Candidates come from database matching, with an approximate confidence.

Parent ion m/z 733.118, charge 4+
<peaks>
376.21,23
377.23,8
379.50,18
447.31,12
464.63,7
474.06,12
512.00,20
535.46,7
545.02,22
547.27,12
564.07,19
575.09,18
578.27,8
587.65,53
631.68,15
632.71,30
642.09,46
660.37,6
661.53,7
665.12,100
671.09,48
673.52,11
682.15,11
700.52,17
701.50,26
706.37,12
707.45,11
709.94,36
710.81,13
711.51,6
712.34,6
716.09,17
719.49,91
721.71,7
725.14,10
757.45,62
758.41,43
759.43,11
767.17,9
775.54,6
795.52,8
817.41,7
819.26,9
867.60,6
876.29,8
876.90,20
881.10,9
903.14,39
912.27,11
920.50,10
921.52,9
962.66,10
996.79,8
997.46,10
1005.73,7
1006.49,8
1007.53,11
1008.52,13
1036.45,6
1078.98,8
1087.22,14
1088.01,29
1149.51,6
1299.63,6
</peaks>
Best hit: [TMT6plex]-DRDSYQQC[Carbamidomethyl]HIVGAYSYPIATLSR
Estimated confidence: very strong, 99%
Molecular formula: C125[13C]4H198N35[15N]O40S | Monoisotopic mass: 2928.4391 Da | Bonds covered: 7 of 22 | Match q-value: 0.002 | Precursor neutral mass: 2928.443 Da | Residues the ladder does not order: D1-I10, V11-A13, A19-R23
Fragment annotation: y_5 (547.27), y_6 (660.37), y_7 (757.45), y_7 2+ (379.50), y_8 (920.50), y_9 (1007.53), b_10 2+ (767.17), b_13 3+ (587.65), b_15 2+ (1005.73), b_15 3+ (671.09), b_16 2+ (1087.22), b_16 3+ (725.14), b_8 2+ or b_14 3+ (642.09)

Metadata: This sample is of Homo sapiens origin. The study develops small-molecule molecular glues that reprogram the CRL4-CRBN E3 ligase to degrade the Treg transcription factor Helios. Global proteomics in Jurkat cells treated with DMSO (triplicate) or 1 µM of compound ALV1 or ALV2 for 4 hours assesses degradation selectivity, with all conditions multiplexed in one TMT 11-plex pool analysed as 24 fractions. Sample details: run type: fraction series; strain: Jurkat; material: cells; health: T-cell acute lymphoblastic leukemia cell line; time: 4 hours; tmt channels: vehicle (DMSO) x3, ALV1 1 µM, ALV2 1 µM; fraction: 5. The digesting enzyme was trypsin. Run on Orbitrap Fusion Lumos, fragmented with CID. Fragment tolerance: 0.5 m/z.